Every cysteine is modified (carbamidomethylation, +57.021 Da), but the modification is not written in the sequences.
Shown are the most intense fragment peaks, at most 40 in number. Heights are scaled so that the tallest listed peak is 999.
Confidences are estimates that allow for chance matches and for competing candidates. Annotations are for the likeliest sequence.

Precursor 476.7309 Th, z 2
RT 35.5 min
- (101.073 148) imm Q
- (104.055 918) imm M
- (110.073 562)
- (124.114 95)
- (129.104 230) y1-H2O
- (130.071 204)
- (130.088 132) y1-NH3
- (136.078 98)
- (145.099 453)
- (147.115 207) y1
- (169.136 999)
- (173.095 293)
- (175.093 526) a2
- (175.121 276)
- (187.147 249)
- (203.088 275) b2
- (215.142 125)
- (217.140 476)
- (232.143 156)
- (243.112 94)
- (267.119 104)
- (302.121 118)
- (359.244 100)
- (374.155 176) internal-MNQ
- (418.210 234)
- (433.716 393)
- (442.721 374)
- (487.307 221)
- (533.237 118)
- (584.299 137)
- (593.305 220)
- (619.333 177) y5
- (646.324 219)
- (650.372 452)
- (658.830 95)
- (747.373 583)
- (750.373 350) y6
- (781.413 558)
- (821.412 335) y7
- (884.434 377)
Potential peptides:
1) MAMNQMVK | 99%
Mods: none; Theoretical neutral mass: 951.4340 Da; Share of listed intensity explained: 29%; Bond coverage: 4 of 7; Protein match: Signal recognition particle protein (ffh, A0A2R8A0P3); Protein positions: 453-460; Protein's organism: Carnobacterium divergens

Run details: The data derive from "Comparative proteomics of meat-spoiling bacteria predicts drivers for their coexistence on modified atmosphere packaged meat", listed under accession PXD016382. Recorded for this sample: material: bacterial cells; medium: meat simulation medium; time: exponential growth phase. Digestion enzyme: trypsin. Fragmentation: HCD; instrument: Q Exactive HF-X.